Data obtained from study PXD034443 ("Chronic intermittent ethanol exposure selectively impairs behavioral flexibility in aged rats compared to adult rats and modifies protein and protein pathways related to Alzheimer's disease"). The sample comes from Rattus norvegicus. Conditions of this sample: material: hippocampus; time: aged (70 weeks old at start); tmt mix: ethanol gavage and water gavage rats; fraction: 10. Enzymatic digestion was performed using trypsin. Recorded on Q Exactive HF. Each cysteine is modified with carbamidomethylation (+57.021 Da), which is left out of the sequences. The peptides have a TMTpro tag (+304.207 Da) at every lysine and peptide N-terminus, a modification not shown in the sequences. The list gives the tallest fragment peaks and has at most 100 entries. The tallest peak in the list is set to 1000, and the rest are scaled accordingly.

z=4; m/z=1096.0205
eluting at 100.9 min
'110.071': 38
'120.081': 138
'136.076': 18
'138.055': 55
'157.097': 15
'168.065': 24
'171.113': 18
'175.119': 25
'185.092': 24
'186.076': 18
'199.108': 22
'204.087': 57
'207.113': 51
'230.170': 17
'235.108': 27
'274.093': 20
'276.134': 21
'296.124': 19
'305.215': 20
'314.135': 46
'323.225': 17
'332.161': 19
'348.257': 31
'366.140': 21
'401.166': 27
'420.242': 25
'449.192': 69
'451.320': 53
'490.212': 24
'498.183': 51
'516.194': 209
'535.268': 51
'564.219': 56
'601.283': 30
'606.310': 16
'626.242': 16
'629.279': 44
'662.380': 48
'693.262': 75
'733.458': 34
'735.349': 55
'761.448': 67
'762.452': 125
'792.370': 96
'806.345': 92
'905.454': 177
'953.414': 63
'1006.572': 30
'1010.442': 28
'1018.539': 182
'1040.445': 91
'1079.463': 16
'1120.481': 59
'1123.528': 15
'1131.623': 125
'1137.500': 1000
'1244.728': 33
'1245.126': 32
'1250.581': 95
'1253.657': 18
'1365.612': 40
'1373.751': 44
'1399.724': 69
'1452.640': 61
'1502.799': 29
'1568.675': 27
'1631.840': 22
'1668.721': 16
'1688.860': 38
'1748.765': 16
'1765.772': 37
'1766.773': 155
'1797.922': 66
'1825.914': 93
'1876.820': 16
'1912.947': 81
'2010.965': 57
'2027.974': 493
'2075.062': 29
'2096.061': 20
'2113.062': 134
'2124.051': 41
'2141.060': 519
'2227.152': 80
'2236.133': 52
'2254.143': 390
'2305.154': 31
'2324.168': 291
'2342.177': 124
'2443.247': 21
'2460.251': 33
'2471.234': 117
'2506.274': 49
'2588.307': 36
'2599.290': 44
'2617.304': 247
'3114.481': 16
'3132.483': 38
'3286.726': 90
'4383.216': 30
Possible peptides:
1. DDAEGLLLLEEEGHSDLISFQPTDSDIPSFLEDCNR: secure, 99%
Calculated monoisotopic mass: 4380.0552 Da
Precursor mass error: -0.5 ppm
Bond coverage: 30 of 35
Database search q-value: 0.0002
Precursor neutral mass: 4380.053 Da
Fragment matches: 110.071 [imm H], 120.081 [imm F], 157.097 [PS-CO internal], 171.113 [GL internal], 175.119 [y1], 185.092 [PS internal], 199.108 [PT internal], 207.113 [SF-CO internal], 235.108 [SF internal], 276.134 [FQ internal], 296.124 [PTD-H2O internal], 305.215 [whole tag], 314.135 [PTD internal], 332.161 [PSF internal], 401.166 [PTDS internal], 420.242 [b1], 449.192 [y3], 516.194 [PTDSD internal], 535.268 [b2], 564.219 [y4], 606.310 [b3], 629.279 [PTDSDI internal], 693.262 [y5], 735.349 [b4], 792.370 [b5], 806.345 [y6], 905.454 [b6], 953.414 [y7], 1018.539 [b7], 1040.445 [y8], 1120.481 [y9-NH3], 1131.623 [b8], 1137.500 [y9], 1250.581 [y10], 1365.612 [y11], 1373.751 [b10], 1452.640 [y12], 1502.799 [b11], 1631.840 [b12], 1668.721 [y14], 1688.860 [b13], 1765.772 [y15], 1797.922 [a14], 1825.914 [b14], 1912.947 [b15], 2027.974 [b16], 2113.062 [a17], 2141.060 [b17], 2236.133 [b18-H2O], 2254.143 [b18], 2599.290 [b21-NH3], 3114.481 [b26-NH3]